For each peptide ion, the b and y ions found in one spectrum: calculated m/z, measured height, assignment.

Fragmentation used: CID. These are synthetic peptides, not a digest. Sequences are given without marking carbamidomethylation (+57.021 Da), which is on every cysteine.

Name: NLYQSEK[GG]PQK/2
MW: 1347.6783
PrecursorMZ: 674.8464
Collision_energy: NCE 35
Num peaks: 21
228.134 10 b2
275.171 5 y2
372.224 82 y3
391.198 56 b3
415.722 4 y6++
479.751 4 y7++
489.238 3 b7++
519.256 12 b4
561.283 87 y8++
601.794 6 b9++
606.288 13 b5
614.362 50 y4
617.825 84 y9++
735.331 11 b6
743.405 23 y5
830.437 100 y6
958.495 70 y7
977.469 70 b7
1074.521 2 b8
1121.559 28 y8
1202.580 15 b9

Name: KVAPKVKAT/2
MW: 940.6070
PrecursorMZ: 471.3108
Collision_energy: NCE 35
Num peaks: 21
191.103 4 y2
228.171 10 b2
273.684 2 y5++
299.208 14 b3
312.216 1 b6++
319.198 6 y3
322.211 5 y6++
357.729 13 y7++
376.263 30 b7++
396.261 5 b4
407.263 22 y8++
411.782 100 b8++
418.266 10 y4
524.355 12 b5
546.361 4 y5
623.424 11 b6
643.414 40 y6
714.451 52 y7
751.519 13 b7
813.519 33 y8
822.556 15 b8

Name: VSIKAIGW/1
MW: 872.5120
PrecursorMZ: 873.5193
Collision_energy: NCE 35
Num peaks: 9
300.192 1 b3
428.287 18 b4
446.240 1 y4
499.324 31 b5
574.335 15 y5
612.408 100 b6
669.429 74 b7
687.419 12 y6
774.451 5 y7

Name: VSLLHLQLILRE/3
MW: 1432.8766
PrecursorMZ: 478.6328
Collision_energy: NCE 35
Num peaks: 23
187.108 7 b2
265.668 1 y4++
304.162 3 y2
322.211 1 y5++
386.240 1 y6++
396.242 3 b7++
413.276 2 b4
417.246 12 y3
442.782 26 y7++
452.784 6 b8++
509.326 3 b9++
511.311 6 y8++
530.330 8 y4
550.335 1 b5
567.853 16 y9++
624.395 59 y10++
643.414 11 y5
663.419 2 b6
667.911 100 y11++
771.472 2 y6
791.477 1 b7
884.556 1 y7
904.561 2 b8

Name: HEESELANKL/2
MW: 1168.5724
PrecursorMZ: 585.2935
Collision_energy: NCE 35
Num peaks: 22
260.197 15 y2
267.109 38 b2
363.159 1 b6++
374.240 13 y3
387.721 1 y7++
396.151 6 b3
398.677 2 b7++
445.277 14 y4
452.243 4 y8++
455.699 3 b8++
483.183 4 b4
519.746 9 b9++
558.361 32 y5
612.226 26 b5
687.404 4 y6
725.310 64 b6
774.436 15 y7
796.347 100 b7
903.478 56 y8
910.390 81 b8
1032.521 28 y9
1038.485 9 b9

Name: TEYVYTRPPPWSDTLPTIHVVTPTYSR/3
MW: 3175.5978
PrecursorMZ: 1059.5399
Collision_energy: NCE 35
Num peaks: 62
312.161 4 y5++
362.685 4 y6++
394.161 10 b3
412.219 4 y7++
425.214 6 y3
457.224 4 b7++
461.753 2 y8++
493.229 4 b4
505.751 4 b8++
530.283 20 y9++
554.277 4 b9++
586.825 8 y10++
623.315 31 y5
637.349 4 y11++
656.293 10 b5
685.875 49 y12++
695.843 8 b11++
724.362 41 y6
739.359 8 b12++
742.417 20 y13++
757.340 8 b6
792.941 18 y14++
796.873 10 b13++
823.431 96 y7
847.396 14 b14++
850.454 16 y15++
893.970 20 y16++
903.938 24 b15++
913.441 100 b7
922.499 67 y8
952.465 16 b16++
987.010 20 y17++
1002.989 31 b17++
1010.494 22 b8
1035.536 16 y18++
1084.063 6 y19++
1107.547 10 b9
1128.060 27 b19++
1132.589 65 y20++
1172.642 14 y10
1177.594 78 b20++
1204.600 10 b10
1210.640 16 y21++
1227.129 27 b21++
1261.164 18 y22++
1273.690 24 y11
1277.652 37 b22++
1342.695 20 y23++
1370.743 90 y12
1376.703 6 b24++
1390.679 8 b11
1392.229 16 y24++
1458.234 10 b25++
1473.761 6 y25++
1483.827 8 y13
1501.750 14 b26++
1538.282 4 y26++
1584.874 6 y14
1592.738 18 b13
1693.786 8 b14
1806.870 31 b15
1973.013 4 y17

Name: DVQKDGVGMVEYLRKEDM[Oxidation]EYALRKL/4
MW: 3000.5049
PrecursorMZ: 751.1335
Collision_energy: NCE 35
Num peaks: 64
215.103 1 b2
260.197 2 y2
343.161 5 b3
371.690 2 b7++
382.245 3 y6++
400.201 2 b8++
416.298 2 y3
465.721 2 b9++
471.256 2 b4
515.255 2 b10++
520.284 13 y8++
523.280 2 y12+++
529.382 8 y4
560.975 2 y13+++
577.797 3 y9++
586.283 6 b5
600.419 15 y5
615.329 15 y14+++
616.649 4 b16+++
642.319 5 y10++
643.305 4 b6
654.991 22 b17+++
658.344 12 y15+++
691.366 13 y16+++
704.003 4 b18+++
706.366 12 y11++
717.850 4 b13++
735.047 100 y17+++
742.373 27 b7
754.054 2 y18+++
763.482 13 y6
784.417 3 y12++
787.076 8 y19+++
795.901 5 b14++
799.394 6 b8
801.372 5 b20+++
806.084 34 y20+++
825.051 3 b21+++
840.959 9 y13++
844.426 60 y21+++
859.948 7 b15++
862.745 23 b22+++
887.124 70 y22+++
892.525 6 y7
914.779 5 b23+++
922.490 18 y14++
924.470 36 b16++
929.810 4 y23+++
930.435 26 b9
957.477 6 b24+++
962.833 2 y24+++
981.983 17 b17++
987.012 30 y15++
1029.503 2 b10
1036.546 11 y16++
1039.560 10 y8
1055.501 2 b18++
1102.066 1 y17++
1120.022 1 b19++
1130.577 7 y18++
1154.587 2 y9
1158.546 3 b11
1208.622 3 y20++
1266.135 3 y21++

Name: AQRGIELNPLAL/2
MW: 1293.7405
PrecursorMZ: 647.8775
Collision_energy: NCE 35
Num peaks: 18
203.139 2 y2
316.223 1 y3
413.226 25 b4
441.743 2 b8++
490.270 14 b9++
526.310 53 b5
527.319 11 y5
546.812 50 b10++
548.330 2 y10++
582.330 100 b11++
612.359 2 y11++
655.352 4 b6
768.436 13 b7
769.445 7 y7
882.479 43 b8
939.551 1 y9
979.532 2 b9
1092.616 7 b10